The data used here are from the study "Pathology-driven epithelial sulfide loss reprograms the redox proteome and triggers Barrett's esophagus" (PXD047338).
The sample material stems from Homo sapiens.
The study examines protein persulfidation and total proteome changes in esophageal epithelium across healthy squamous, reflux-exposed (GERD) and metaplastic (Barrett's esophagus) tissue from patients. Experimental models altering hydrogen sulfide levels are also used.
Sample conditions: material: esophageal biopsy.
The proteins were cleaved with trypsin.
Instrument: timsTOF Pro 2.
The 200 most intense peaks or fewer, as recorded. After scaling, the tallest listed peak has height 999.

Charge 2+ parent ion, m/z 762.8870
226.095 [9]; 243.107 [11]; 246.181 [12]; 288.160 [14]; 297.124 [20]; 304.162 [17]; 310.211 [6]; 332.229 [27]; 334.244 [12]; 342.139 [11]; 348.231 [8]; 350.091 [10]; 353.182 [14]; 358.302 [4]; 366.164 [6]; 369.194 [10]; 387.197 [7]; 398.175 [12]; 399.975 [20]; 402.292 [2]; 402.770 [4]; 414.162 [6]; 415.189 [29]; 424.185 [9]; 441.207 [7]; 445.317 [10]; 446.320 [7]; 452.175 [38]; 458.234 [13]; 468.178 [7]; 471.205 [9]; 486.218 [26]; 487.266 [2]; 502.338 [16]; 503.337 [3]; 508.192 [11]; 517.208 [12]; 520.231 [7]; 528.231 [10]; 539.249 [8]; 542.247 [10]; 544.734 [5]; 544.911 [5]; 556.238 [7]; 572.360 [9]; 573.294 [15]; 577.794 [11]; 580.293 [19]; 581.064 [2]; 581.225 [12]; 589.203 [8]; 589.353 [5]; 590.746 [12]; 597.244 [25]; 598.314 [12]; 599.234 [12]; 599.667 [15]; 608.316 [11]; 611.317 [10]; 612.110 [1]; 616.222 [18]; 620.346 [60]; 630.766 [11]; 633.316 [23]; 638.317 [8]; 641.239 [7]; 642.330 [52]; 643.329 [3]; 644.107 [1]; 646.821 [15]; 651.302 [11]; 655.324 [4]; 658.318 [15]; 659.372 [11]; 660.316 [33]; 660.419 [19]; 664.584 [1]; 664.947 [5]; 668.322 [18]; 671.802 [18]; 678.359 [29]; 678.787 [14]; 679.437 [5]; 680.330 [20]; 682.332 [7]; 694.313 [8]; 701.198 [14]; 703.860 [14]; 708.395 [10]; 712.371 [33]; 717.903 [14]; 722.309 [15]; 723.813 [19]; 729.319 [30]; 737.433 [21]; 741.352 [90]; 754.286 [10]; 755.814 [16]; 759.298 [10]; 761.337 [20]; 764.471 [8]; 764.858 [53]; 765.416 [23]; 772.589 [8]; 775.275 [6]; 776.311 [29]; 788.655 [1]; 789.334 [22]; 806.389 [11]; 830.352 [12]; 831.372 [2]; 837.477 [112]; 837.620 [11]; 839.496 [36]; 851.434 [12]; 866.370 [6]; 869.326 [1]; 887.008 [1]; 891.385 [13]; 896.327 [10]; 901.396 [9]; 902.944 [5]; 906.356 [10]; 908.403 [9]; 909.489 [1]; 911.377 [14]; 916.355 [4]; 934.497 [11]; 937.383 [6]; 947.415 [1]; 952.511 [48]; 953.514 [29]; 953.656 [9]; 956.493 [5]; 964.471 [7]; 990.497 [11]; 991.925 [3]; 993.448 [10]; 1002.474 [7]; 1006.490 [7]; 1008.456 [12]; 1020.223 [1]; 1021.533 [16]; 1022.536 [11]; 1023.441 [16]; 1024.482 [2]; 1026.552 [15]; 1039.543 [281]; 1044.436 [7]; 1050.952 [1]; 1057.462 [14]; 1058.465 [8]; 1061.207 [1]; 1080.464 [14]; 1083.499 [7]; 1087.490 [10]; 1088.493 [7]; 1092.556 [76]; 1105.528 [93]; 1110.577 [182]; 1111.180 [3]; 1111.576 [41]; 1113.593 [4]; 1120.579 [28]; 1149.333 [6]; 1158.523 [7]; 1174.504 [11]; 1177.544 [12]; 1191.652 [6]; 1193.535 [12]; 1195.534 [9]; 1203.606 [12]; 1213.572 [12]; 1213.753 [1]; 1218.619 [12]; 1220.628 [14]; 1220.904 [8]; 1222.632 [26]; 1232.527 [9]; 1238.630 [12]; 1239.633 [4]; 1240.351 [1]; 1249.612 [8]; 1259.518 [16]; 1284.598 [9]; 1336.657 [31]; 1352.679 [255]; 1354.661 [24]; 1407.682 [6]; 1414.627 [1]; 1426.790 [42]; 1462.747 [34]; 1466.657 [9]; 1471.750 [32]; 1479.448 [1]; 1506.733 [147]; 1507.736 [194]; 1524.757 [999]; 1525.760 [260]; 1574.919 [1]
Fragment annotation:
  332.229 y(3) +GKK
  445.317 y(4) +I
  502.338 y(5) +G
  837.477 y(8) +TFS
  952.511 y(9) +D
  1039.543 y(10) +S
  1110.577 y(11) +A
  1238.630 y(12) +Q
  1352.679 y(13) +N
  712.371 y(14)(2+) +A
  415.189 b(4)
  789.334 b(8)
  1023.441 b(10) +FS
  1080.464 b(11) +G
  1193.535 b(12) +I
  934.497 y(9)-H2O
  1021.533 y(10)-H2O
  1092.556 y(11)-H2O
  1220.628 y(12)-H2O
  611.317 y(12)-NH3(2+)
  668.322 y(13)-NH3(2+)
  703.860 y(14)-NH3(2+)
  398.175 b(4)-NH3
  556.238 b(6)-NH3
  387.197 a(4)
  761.337 a(8)
  1524.757 prec
  503.337 y(5)+i
  953.514 y(9)+i
  1022.536 y(10)-H2O+i
  1111.576 y(11)+i
  1239.633 y(12)+i
  1525.760 prec+i
Peptide: TANQASDTFSGIGKK
Assignment confidence: 99%
Modifications: none
Monoisotopic mass: 1523.7580 Da
Mass error: +1.0 ppm
Bond coverage: 11 of 14
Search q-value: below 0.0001
Protein: Adipogenesis regulatory factor (ADIRF, Q15847)
Residues: 57-71
Taxon: Homo sapiens
Measured neutral mass: 1523.759 Da